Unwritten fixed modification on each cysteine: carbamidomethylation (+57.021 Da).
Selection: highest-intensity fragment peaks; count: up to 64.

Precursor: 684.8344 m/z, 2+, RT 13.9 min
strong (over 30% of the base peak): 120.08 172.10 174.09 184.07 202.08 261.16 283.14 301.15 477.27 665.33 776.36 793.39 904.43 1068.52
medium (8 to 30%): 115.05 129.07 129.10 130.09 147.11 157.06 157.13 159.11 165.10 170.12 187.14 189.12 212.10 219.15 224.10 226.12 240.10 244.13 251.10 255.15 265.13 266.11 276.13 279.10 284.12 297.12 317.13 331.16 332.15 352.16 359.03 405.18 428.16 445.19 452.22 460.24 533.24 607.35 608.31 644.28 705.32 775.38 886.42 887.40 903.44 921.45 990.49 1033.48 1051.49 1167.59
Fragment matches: 147.11 y1+ +K | 261.16 y2+ +N | 608.31 y4+ +M(ox)K(lac) | 665.33 y5+ +G | 793.39 y6+ +Q | 921.45 y7+ +Q | 1068.52 y8+ +F | 1167.59 y9+ +V | 202.08 b2+ +NS | 301.15 b3+ +V | 129.10 y1-H2O+ | 130.09 y1-NH3+ | 244.13 y2-NH3+ | 776.36 y6-NH3+ | 904.43 y7-NH3+ | 1051.49 y8-NH3+ | 184.07 b2-H2O+ | 283.14 b3-H2O+ | 284.12 b3-NH3+ | 174.09 a2+ | 276.13 int. FQ | 405.18 int. GM(ox)K(lac) | 533.24 int. QGM(ox)K(lac) | 120.08 imm. F
Best candidate: NSVFQQGM(ox)K(lac)NK [0.90]
Modified residues: oxidation on M8 and lactylation on K9; Molecular formula: C57H93N17O20S; Calculated mass: 1367.6503 Da; Precursor error: +2.8 ppm

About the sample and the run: Sample: Mus musculus. Proteolysis: trypsin. MS instrument: Q Exactive Plus | fragmentation: HCD.